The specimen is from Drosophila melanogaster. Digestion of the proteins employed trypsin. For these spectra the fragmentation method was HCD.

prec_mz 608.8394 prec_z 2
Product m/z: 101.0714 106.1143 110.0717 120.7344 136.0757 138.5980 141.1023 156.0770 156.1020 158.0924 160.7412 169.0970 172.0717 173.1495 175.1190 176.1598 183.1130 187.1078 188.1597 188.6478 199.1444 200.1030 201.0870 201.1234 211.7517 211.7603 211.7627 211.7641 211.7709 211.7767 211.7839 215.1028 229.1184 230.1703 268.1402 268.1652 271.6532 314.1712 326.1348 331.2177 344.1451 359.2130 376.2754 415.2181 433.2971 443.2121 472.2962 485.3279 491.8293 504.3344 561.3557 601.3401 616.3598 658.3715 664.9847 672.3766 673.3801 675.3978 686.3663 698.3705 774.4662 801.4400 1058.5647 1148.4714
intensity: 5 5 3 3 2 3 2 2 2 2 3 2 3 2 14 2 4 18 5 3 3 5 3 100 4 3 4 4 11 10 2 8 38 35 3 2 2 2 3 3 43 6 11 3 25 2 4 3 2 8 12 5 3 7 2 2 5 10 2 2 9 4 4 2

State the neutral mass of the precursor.
Computed: 1215.664 Da. Method: (m/z − 1.00728) × 2.

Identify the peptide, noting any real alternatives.
DIDVVNGAGK[+229.1629] [firm, 99%]

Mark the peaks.
y1 (376.2754) | y2 (433.2971) | y3 (504.3344) | y4 (561.3557) | y5 (675.3978) | y6 (774.4662) | b2 (229.1184) | b3 (344.1451) | b4 (443.2121) | y5-NH3 (658.3715) | b3-H2O (326.1348) | a2 (201.1234) | a4 (415.2181) | int NG (172.0717) | int DV-CO (187.1078) | int VV (199.1444) | int DV (215.1028) | int DVV (314.1712) | cleaved tag (230.1703)